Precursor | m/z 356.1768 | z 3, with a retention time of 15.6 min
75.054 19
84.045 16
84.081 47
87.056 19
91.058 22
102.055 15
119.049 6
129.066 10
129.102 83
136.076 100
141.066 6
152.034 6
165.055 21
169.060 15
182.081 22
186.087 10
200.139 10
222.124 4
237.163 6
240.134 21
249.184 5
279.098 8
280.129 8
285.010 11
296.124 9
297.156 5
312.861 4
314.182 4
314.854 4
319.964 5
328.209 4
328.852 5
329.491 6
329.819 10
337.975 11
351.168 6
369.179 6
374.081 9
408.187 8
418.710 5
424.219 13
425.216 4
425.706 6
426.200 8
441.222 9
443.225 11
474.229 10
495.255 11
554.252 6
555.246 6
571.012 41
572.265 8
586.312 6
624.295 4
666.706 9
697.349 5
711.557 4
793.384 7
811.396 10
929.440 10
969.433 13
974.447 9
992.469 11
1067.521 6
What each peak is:
ion	m/z
Imm-Y	136.076
Imm-K-17	84.081
y1	182.081
Imm-N	87.056
Imm-E-18	84.045
b2-17	169.060
Imm-E	102.055
y3	424.219
y4	495.255
y8-17	992.469
b4	443.225
b2	186.087
y7^2	441.222
y2	296.124
b4-17	426.200
b5	572.265
y2-17	279.098
b5-18	554.252
b5-17	555.246
b3-17	297.156
b3	314.182
b4-18	425.216
y5	624.295
Interpretation: GQKEEAKNY
Confidence in the match: 99%
Modifications: none
Elemental formula: C45H71N13O17
Intensity explained: 44%
Backbone bonds with an ion: 7 of 8

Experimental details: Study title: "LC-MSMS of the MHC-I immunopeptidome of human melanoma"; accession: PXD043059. This one is from Homo sapiens. Experimental condition: extract: MHC class I immunoprecipitated peptides. Digestion enzyme: none used. MS used: orbitrap.